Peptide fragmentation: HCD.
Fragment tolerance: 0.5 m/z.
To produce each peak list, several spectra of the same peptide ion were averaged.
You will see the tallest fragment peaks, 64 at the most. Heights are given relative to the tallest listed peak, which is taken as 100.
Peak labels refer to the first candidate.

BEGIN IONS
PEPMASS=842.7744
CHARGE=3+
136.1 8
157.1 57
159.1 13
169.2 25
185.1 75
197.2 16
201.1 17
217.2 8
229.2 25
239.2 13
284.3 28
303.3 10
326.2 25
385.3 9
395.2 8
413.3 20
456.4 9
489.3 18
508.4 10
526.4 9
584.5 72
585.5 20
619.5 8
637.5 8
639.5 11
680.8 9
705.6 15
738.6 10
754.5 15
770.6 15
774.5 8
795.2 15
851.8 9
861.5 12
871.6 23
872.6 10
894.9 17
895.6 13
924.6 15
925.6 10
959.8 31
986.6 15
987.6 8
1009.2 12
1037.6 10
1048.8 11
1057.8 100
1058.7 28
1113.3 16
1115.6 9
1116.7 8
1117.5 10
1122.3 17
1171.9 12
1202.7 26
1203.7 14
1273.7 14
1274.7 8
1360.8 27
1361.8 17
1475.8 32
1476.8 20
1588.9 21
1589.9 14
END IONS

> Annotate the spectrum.
303.3 (y2 +RK), 584.5 (y5 +PAI), 770.6 (y6 +W), 871.6 (y7 +T), 986.6 (y8 +D), 1115.6 (y9 +E), 1202.7 (y10 +S), 1273.7 (y11 +A), 637.5 (y11²⁺), 1360.8 (y12 +S), 1475.8 (y13 +D), 1588.9 (y14 +L), 795.2 (y14²⁺), 851.8 (y15²⁺ +L), 894.9 (y16²⁺ +S), 959.8 (y17²⁺ +E), 1009.2 (y18²⁺ +V), 1057.8 (y19²⁺ +P), 705.6 (y19³⁺), 1122.3 (y20²⁺ +E), 1171.9 (y21²⁺ +V), 185.1 (b2 +AL), 284.3 (b3 +V), 413.3 (b4 +E), 1048.8 (y19-H2O²⁺), 395.2 (b4-H2O), 157.1 (a2), 385.3 (a4), 738.6 (y13²⁺ or b7), 159.1 (immonium W), 585.5 (y5 13C), 872.6 (y7 13C), 987.6 (y8 13C), 1116.7 (y9 13C), 1203.7 (y10 13C), 1274.7 (y11 13C), 1361.8 (y12 13C), 1476.8 (y13 13C), 1589.9 (y14 13C)

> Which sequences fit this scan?
ALVEPVESLLDSASEDTWPAIRK
Posterior probability: 99%
Lower-ranked matches: nothing close

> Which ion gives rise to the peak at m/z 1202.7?
At m/z 1202.7 the ion is y10, which denotes the last 10 residues (SEDTWPAIRK), charge 1+.